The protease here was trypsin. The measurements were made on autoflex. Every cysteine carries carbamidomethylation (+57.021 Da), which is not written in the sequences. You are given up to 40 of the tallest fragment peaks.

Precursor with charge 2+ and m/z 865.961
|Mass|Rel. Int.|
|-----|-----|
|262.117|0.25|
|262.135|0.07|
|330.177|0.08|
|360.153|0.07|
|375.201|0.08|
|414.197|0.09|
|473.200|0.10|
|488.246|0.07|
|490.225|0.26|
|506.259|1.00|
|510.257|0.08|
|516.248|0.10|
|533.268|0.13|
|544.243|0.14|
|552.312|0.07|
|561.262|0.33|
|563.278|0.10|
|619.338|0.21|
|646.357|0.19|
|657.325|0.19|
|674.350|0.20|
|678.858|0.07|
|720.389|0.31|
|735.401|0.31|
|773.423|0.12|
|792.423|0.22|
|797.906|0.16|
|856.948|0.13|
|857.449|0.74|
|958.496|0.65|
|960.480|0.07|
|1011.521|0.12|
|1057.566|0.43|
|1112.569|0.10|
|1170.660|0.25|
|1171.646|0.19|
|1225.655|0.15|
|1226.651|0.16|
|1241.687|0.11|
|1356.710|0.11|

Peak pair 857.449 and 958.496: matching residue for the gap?
Measured gap 101.047 versus residue mass 101.048: a match to threonine (T).

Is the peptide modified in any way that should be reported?
No.

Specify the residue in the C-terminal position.
K (lysine).

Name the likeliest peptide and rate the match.
FNLDALVTHTLPFDK (high, 99%)

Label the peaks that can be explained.
262.117 (b2) | 262.135 (y2) | 360.153 (int PFD) | 375.201 (b3) | 414.197 (int NLDA) | 473.200 (b4-NH3) | 488.246 (y4-H2O) | 490.225 (b4) | 506.259 (y4) | 533.268 (a5) | 544.243 (b5-NH3) | 561.262 (b5) | 619.338 (y5) | 646.357 (a6) | 657.325 (b6-NH3) | 674.350 (b6) | 678.858 (y12(2+)) | 720.389 (y6) | 773.423 (b7) | 792.423 (y14(2+)) | 856.948 (prec-H2O(2+)) | 857.449 (y7) | 958.496 (y8) | 1011.521 (b9) | 1057.566 (y9) | 1112.569 (b10) | 1170.660 (y10) | 1225.655 (b11) | 1226.651 (b11 isotope) | 1241.687 (y11) | 1356.710 (y12)

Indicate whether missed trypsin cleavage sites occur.
Missed sites: 0.

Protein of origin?
All-trans-retinol dehydrogenase [NAD(+)] ADH4 (ADH4, P08319), residues 346 to 360.

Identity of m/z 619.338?
At m/z 619.338 the ion is y5, which denotes the last 5 residues (LPFDK), charge 1+.